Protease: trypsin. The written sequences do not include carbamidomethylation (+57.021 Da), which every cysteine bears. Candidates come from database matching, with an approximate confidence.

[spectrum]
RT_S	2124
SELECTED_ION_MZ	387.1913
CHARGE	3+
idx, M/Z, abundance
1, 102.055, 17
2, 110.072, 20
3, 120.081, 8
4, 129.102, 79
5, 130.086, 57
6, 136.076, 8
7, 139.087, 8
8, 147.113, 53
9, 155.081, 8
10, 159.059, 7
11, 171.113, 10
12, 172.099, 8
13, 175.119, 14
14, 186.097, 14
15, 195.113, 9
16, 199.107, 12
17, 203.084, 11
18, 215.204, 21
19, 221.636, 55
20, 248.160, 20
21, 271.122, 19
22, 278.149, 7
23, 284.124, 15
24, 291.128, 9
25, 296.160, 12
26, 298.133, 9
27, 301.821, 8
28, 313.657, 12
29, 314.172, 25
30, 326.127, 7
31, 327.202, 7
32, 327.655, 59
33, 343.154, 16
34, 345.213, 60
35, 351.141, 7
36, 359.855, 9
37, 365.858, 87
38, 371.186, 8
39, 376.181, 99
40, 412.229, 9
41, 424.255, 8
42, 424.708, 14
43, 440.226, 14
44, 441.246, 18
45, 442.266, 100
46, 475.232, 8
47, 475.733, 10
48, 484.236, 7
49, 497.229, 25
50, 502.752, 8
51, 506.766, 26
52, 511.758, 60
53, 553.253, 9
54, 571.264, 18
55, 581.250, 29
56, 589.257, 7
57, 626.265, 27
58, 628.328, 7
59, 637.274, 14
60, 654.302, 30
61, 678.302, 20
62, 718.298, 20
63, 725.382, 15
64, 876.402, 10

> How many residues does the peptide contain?
Residues: 10.

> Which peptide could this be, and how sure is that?
M(+15.99)MRPGEPPTK
Confidence: 0.90
Next best: MM(+15.99)RPGEPPTK - 0.10
These differ only in where the modification sits.

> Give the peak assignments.
immonium E (102.055), y1-H2O (129.102), y1-NH3 (130.086), y1 (147.113), y4++ (221.636), y2 (248.160), internal PPT-H2O (278.149), internal PGE (284.124), internal PPT (296.160), y3-H2O (327.202), y3 (345.213), b6-NH3++ (351.141), p-CH4SO+++ (365.858), b3-CH4SO (371.186), y4-H2O (424.255), internal RPGE (440.226), y8++ (441.246), y4 (442.266), y9++ (506.766), b5 (589.257), y6 (628.328), b6-CH4SO (654.302), b6 (718.298), y7 (725.382)

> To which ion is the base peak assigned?
m/z 442.266: y4, the last 4 residues (PPTK), charge 1+.